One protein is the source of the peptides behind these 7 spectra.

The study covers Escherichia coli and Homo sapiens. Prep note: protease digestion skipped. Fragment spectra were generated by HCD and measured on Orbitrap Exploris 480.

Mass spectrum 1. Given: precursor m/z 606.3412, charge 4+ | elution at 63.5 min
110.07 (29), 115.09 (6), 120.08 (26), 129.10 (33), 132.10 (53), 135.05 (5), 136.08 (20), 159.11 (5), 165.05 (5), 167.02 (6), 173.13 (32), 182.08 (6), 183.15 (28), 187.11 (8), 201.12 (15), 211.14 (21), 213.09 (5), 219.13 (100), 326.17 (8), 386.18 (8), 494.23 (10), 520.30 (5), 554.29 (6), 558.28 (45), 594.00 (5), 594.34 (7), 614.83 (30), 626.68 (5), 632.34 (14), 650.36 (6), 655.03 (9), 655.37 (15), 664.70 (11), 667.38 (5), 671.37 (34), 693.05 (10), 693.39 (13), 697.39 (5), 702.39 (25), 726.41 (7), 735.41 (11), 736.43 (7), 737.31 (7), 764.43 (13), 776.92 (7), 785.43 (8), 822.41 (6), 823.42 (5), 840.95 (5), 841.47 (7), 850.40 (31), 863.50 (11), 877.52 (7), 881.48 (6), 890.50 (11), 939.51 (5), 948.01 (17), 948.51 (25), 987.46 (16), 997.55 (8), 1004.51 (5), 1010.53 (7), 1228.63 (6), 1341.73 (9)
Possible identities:
1. RNDSYTLHKILPNKVDPLVSL, 0.99
Matched peaks: 132.10 is y1 +L; 219.13 is y2 +S; 386.18 is b3 +RND; 850.40 is b7; 987.46 is b8 +H; 494.23 is b8^2+; 558.28 is b9^2+ +K; 1228.63 is b10 +I; 614.83 is b10^2+; 1341.73 is b11 +L; 671.37 is b11^2+; 776.92 is b13^2+ +PN; 840.95 is b14^2+ +K; 890.50 is b15^2+ +V; 594.00 is b15^3+; 948.01 is b16^2+ +D; 632.34 is b16^3+; 664.70 is b17^3+ +P; 702.39 is b18^3+ +L; 735.41 is b19^3+ +V; 764.43 is b20^3+ +S; 201.12 is y2-H2O; 881.48 is b15-H2O^2+; 939.51 is b16-NH3^2+; 822.41 is a7; 159.11 is int. VS-CO; 183.15 is int. LP-CO; 187.11 is int. VS; 211.14 is int. LP; 213.09 is int. DP; 326.17 is int. DPL; 554.29 is int. PNKVD; 110.07 is H immonium; 136.08 is Y immonium; 594.34 is b15^3+ iso1; 948.51 is b16^2+ iso1

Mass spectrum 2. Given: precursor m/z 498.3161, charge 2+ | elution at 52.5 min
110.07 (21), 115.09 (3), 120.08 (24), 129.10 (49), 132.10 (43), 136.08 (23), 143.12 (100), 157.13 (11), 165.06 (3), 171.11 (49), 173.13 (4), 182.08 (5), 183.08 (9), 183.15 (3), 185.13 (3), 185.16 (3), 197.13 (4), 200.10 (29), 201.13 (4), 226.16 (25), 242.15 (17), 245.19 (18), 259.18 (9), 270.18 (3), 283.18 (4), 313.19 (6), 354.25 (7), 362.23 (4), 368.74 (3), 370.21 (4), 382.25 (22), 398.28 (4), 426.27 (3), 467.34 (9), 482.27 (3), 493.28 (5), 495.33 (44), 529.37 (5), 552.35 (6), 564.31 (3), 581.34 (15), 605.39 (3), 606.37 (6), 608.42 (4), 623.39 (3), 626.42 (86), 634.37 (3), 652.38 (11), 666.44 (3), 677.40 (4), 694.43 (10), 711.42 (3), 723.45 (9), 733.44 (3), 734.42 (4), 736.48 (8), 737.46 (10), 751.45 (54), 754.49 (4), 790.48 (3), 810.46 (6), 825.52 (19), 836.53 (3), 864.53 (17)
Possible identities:
1. GIAQPKGVLL, 0.99
Matched peaks: 132.10 is y1 +L; 245.19 is y2 +L; 529.37 is y5 +KGV; 626.42 is y6 +P; 754.49 is y7 +Q; 825.52 is y8 +A; 171.11 is b2 +GI; 242.15 is b3 +A; 370.21 is b4 +Q; 652.38 is b7 +PKG; 751.45 is b8 +V; 864.53 is b9 +L; 737.46 is y7-NH3; 634.37 is b7-H2O; 733.44 is b8-H2O; 734.42 is b8-NH3; 143.12 is a2; 723.45 is a8; 836.53 is a9; 157.13 is int. IA-CO; 185.13 is int. IA; 200.10 is int. AQ; 226.16 is int. PK; 270.18 is int. GVL; 283.18 is int. PKG; 313.19 is int. IAQ; 382.25 is int. PKGV; 495.33 is int. PKGVL

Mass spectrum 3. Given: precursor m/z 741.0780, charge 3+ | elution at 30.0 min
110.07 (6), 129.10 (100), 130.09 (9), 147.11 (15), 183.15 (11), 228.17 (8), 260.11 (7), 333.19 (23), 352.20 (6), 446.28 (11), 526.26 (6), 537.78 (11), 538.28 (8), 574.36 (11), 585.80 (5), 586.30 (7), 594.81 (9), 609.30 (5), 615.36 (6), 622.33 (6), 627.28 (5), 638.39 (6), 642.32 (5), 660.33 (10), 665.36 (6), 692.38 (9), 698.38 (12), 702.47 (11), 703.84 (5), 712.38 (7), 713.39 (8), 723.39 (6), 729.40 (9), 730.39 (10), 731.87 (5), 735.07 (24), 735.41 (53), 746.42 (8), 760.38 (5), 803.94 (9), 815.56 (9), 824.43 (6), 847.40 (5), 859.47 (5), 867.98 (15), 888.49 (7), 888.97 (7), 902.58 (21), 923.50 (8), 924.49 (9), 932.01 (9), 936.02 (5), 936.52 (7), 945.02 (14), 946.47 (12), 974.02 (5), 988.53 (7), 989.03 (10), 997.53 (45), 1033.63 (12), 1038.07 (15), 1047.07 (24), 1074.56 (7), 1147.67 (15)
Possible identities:
1. KVMQKDSEKNMSIKKLWK, 0.99
Matched peaks: 147.11 is y1 +K; 333.19 is y2 +W; 446.28 is y3 +L; 702.47 is y5 +KK; 815.56 is y6 +I; 902.58 is y7 +S; 1033.63 is y8 +M; 1147.67 is y9 +N; 746.42 is y12^2+ +SEK; 803.94 is y13^2+ +D; 867.98 is y14^2+ +K; 932.01 is y15^2+ +Q; 997.53 is y16^2+ +M; 665.36 is y16^3+; 1047.07 is y17^2+ +V; 698.38 is y17^3+; 228.17 is b2 +KV; 615.36 is b5 +MQK; 730.39 is b6 +D; 946.47 is b8 +SE; 1074.56 is b9 +K; 537.78 is b9^2+; 594.81 is b10^2+ +N; 660.33 is b11^2+ +M; 703.84 is b12^2+ +S; 760.38 is b13^2+ +I; 824.43 is b14^2+ +K; 888.49 is b15^2+ +K; 945.02 is b16^2+ +L; 1038.07 is b17^2+ +W; 129.10 is y1-H2O; 130.09 is y1-NH3; 859.47 is y14-NH3^2+; 923.50 is y15-NH3^2+; 988.53 is y16-H2O^2+; 989.03 is y16-NH3^2+; 712.38 is b6-H2O; 585.80 is b10-H2O^2+; 586.30 is b10-NH3^2+; 936.02 is b16-H2O^2+; 936.52 is b16-NH3^2+; 735.07 is precursor-H2O^3+; 735.41 is precursor-NH3^3+; 260.11 is int. MQ

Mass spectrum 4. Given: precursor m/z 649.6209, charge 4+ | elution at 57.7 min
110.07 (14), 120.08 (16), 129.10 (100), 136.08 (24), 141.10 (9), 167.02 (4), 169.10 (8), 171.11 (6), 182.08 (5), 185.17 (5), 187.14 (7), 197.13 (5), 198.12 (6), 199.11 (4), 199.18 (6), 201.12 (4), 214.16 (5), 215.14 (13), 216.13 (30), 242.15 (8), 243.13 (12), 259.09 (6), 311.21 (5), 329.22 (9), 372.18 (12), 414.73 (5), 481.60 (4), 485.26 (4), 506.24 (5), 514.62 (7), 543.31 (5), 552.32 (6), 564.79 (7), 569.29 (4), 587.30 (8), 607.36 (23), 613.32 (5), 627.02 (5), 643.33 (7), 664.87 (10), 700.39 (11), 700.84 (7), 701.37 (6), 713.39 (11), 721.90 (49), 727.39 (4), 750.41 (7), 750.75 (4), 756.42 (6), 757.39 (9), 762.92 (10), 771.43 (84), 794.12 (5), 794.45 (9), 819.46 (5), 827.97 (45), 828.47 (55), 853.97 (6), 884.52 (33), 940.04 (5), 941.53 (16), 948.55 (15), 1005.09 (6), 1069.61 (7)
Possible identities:
1. SKIEELQLIVNDKSQNLRRLQA, 0.99
Matched peaks: 215.14 is y5^3+; 543.31 is y9^2+; 607.36 is y10^2+ +K; 664.87 is y11^2+ +D; 721.90 is y12^2+ +N; 481.60 is y12^3+; 771.43 is y13^2+ +V; 514.62 is y13^3+; 827.97 is y14^2+ +I; 552.32 is y14^3+; 884.52 is y15^2+ +L; 948.55 is y16^2+ +Q; 1005.09 is y17^2+ +L; 1069.61 is y18^2+ +E; 756.42 is y19^3+ +E; 794.12 is y20^3+ +I; 216.13 is b2 +SK; 329.22 is b3 +I; 587.30 is b5 +EE; 700.39 is b6 +L; 414.73 is b7^2+ +Q; 941.53 is b8 +L; 713.39 is y12-NH3^2+; 762.92 is y13-NH3^2+; 819.46 is y14-NH3^2+; 940.04 is y16-NH3^2+; 198.12 is b2-H2O; 199.11 is b2-NH3; 311.21 is b3-H2O; 569.29 is b5-H2O; 214.16 is int. LQ-CO; 242.15 is int. LQ; 243.13 is int. IE; 259.09 is int. EE; 372.18 is int. IEE; 485.26 is int. IEEL; 794.45 is y20^3+ iso1; 828.47 is y14^2+ iso1

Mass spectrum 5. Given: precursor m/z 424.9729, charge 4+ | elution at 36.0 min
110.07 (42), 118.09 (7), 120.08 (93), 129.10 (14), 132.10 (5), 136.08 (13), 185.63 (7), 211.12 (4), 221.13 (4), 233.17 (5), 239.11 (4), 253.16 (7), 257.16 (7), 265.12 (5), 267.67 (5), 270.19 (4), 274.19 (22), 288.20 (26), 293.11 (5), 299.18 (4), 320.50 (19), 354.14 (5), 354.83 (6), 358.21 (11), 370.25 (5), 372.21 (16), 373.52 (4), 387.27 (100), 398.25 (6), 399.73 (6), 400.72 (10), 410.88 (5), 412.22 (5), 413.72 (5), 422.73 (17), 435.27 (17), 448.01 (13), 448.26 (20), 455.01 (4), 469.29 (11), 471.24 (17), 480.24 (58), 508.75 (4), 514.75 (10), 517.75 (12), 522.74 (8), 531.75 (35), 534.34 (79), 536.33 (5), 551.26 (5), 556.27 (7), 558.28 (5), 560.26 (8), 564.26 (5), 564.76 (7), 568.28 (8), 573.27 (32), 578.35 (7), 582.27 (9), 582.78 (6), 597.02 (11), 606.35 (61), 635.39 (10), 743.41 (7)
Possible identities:
1. ARAVAHHTDCTFIRV, 0.99
Matched peaks: 118.09 is y1 +V; 274.19 is y2 +R; 387.27 is y3 +I; 534.34 is y4 +F; 267.67 is y4^2+; 635.39 is y5 +T; 299.18 is b3 +ARA; 398.25 is b4 +V; 469.29 is b5 +A; 606.35 is b6 +H; 743.41 is b7 +H; 372.21 is b7^2+; 422.73 is b8^2+ +T; 480.24 is b9^2+ +D; 320.50 is b9^3+; 531.75 is b10^2+ +C; 354.83 is b10^3+; 582.27 is b11^2+ +T; 257.16 is y2-NH3; 211.12 is b2-NH3; 413.72 is b8-H2O^2+; 471.24 is b9-H2O^2+; 522.74 is b10-H2O^2+; 573.27 is b11-H2O^2+; 578.35 is a6; 239.11 is int. HT; 270.19 is int. IR; 354.14 is int. HTD; 110.07 is H immonium; 120.08 is F immonium

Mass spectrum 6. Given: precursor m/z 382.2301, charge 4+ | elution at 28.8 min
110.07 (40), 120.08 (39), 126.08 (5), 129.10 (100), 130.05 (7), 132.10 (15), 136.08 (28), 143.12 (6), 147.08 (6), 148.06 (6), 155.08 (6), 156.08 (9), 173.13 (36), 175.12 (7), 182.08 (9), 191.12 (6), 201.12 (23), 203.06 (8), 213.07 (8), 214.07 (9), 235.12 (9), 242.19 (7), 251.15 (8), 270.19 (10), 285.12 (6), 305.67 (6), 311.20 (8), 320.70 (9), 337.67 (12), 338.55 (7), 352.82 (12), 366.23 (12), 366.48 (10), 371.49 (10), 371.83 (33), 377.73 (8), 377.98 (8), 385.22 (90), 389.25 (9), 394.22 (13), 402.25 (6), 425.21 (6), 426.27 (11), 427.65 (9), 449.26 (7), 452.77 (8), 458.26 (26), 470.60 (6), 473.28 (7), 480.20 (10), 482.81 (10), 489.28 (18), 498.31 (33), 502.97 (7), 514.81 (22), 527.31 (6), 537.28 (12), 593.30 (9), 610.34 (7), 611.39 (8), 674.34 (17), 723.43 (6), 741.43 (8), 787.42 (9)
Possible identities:
1. RLDILKIHSRKM[Oxidation], 0.99
Matched peaks: 537.28 is y4; 674.34 is y5 +H; 337.67 is y5^2+; 787.42 is y6 +I; 394.22 is y6^2+; 458.26 is y7^2+ +K; 514.81 is y8^2+ +L; 270.19 is b2 +RL; 385.22 is b3 +D; 498.31 is b4 +I; 611.39 is b5 +L; 473.28 is y4-CH4SO; 610.34 is y5-CH4SO; 305.67 is y5-CH4SO^2+; 723.43 is y6-CH4SO; 426.27 is y7-CH4SO^2+; 449.26 is y7-H2O^2+; 482.81 is y8-CH4SO^2+; 366.23 is precursor-CH4SO^4+; 377.73 is precursor-H2O^4+; 377.98 is precursor-NH3^4+; 110.07 is H immonium; 366.48 is precursor-CH4SO^4+ iso1

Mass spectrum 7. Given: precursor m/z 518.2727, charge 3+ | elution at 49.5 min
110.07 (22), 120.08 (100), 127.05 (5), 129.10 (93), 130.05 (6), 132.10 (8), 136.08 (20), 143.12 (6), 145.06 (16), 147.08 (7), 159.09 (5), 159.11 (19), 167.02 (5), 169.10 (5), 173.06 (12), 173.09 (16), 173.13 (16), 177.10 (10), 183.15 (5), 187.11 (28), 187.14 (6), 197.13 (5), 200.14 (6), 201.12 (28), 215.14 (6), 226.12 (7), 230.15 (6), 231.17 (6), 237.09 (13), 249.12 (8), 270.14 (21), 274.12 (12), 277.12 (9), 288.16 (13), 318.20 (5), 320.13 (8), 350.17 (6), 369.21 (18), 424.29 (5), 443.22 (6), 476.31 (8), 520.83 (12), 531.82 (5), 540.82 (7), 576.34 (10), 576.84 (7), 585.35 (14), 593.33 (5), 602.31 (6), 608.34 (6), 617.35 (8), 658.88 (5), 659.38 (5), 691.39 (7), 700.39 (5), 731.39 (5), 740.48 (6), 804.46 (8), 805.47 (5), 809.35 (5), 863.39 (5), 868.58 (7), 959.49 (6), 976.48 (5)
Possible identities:
1. DGFEATKNIKVIM[Oxidation]A, 0.99
Matched peaks: 237.09 is y2 +M[Oxidation]A; 350.17 is y3 +I; 804.46 is y7; 617.35 is y11^2+; 173.06 is b2 +DG; 320.13 is b3 +F; 863.39 is b8; 976.48 is b9 +I; 602.31 is b11^2+ +KV; 173.09 is y2-CH4SO; 585.35 is y11-CH4SO^2+; 608.34 is y11-H2O^2+; 593.33 is b11-H2O^2+; 145.06 is a2; 120.08 is F immonium

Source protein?
26S proteasome regulatory subunit 8 (PSMC5, P62195, Homo sapiens).

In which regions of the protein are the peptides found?
SKIEELQLIVNDKSQNLRRLQA (26-47), RNDSYTLHKILPNKVDPLVSL (117-137), GIAQPKGVLL (179-188), ARAVAHHTDCTFIRV (200-214), DGFEATKNIKVIMA (281-294), RLDILKIHSRKM (325-336), KVMQKDSEKNMSIKKLWK (389-406).

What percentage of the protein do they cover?
covered=112; length=406 residues; coverage=28%